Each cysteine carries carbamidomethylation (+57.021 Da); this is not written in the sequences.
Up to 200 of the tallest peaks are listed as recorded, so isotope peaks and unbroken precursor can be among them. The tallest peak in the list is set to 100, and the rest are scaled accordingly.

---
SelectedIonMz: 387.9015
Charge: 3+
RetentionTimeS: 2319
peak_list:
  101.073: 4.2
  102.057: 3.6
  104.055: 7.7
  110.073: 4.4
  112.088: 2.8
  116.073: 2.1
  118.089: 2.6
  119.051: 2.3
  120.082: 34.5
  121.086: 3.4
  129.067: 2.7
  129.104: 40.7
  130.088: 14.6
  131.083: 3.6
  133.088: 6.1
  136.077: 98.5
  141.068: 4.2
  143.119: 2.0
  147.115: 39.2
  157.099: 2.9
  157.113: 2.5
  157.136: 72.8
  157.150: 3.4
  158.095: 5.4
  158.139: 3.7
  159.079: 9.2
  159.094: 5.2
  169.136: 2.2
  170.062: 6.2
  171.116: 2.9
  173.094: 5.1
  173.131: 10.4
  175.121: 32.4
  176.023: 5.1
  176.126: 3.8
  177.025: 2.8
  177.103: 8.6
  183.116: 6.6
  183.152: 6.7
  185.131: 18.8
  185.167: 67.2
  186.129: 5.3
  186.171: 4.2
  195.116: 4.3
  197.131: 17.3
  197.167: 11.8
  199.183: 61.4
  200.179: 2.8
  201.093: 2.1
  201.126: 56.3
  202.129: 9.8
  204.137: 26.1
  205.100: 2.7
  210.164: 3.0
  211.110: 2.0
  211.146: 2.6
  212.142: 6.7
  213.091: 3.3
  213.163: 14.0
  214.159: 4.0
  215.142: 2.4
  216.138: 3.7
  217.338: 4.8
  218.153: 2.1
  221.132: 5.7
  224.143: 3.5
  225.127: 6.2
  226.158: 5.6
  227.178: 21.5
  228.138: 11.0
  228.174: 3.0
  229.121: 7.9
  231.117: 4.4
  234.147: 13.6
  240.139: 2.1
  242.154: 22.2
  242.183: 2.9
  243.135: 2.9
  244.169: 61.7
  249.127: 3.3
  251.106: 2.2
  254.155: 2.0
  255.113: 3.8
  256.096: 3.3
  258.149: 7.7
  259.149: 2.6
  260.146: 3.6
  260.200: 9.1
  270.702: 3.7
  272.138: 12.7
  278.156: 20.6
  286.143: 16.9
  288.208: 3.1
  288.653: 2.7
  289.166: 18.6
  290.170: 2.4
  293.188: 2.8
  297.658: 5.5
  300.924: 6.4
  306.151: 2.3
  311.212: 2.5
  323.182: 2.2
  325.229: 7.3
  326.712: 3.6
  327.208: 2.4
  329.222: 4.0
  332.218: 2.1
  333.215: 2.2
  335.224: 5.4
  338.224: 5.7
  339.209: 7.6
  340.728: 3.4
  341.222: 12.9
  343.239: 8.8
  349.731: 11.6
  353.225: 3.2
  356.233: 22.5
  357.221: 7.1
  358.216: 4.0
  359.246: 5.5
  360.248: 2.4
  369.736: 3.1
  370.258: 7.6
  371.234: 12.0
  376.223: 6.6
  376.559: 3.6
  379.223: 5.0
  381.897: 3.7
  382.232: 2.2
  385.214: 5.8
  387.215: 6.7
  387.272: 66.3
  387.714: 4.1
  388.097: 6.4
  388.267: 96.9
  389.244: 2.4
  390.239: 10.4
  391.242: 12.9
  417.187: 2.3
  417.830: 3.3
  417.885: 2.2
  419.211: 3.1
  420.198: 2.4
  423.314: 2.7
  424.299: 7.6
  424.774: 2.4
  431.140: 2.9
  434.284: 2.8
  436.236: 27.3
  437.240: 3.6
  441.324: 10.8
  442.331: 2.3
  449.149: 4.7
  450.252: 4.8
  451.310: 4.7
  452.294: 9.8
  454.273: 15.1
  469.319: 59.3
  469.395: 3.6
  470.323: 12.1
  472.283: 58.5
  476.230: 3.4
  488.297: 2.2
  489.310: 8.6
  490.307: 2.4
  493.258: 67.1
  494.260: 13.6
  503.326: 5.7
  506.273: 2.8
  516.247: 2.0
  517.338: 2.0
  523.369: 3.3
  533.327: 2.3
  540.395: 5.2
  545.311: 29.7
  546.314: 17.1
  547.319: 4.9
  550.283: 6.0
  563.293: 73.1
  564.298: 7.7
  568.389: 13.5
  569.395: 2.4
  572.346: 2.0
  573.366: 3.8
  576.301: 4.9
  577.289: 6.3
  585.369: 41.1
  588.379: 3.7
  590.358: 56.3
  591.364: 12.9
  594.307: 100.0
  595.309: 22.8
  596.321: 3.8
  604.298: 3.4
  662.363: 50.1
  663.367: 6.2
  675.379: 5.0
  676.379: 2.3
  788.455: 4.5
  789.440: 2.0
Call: KVQLVTGFNR
Confidence: 99%
PTMs: none | Calculated monoisotopic mass: 1160.6666 Da | Precursor error: +13.8 ppm | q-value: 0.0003 | Neutral mass: 1160.683 Da
Identified fragments: 175.121 y(1), 289.166 y(2), 436.236 y(3), 493.258 y(4), 594.307 y(5), 297.658 y(5)(2+), 228.174 b(2), 356.233 b(3), 469.319 b(4), 568.389 b(5), 335.224 b(6)(2+), 158.095 y(1)-NH3, 272.138 y(2)-NH3, 419.211 y(3)-NH3, 476.230 y(4)-NH3, 576.301 y(5)-H2O, 288.653 y(5)-H2O(2+), 788.455 y(7)-H2O, 789.440 y(7)-NH3, 210.164 b(2)-H2O, 211.146 b(2)-NH3, 338.224 b(3)-H2O, 339.209 b(3)-NH3, 451.310 b(4)-H2O, 452.294 b(4)-NH3, 226.158 b(4)-H2O(2+), 326.712 b(6)-NH3(2+), 200.179 a(2), 441.324 a(4), 540.395 a(5), 381.897 precursor-H2O(3+), 240.139 int. VTG-H2O, 258.149 int. VTG, 306.151 int. TGF, 341.222 int. VQL, 371.234 int. LVTG, 101.073 imm(Q), 112.088 imm(R-NH3), 120.082 imm(F), 121.086 imm(F) M+1, 176.126 y(1) M+1, 290.170 y(2) M+1, 382.232 precursor-H2O(3+) M+1, 437.240 y(3) M+1, 442.331 a(4) M+1, 470.323 b(4) M+1, 494.260 y(4) M+1, 569.395 b(5) M+1, 595.309 y(5) M+1
Apparently also in the isolation window: IVGDIMK (2+), giving 147.115 y(1), 213.163 b(2), 278.156 y(2), 385.214 b(4), 391.242 y(3), 506.273 y(4), 563.293 y(5), 662.363 y(6)

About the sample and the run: Experimental condition: material: bacterial cells; medium: meat simulation medium; time: exponential growth phase. Digested with trypsin. MS2 spectra: HCD, acquired on Q Exactive HF-X.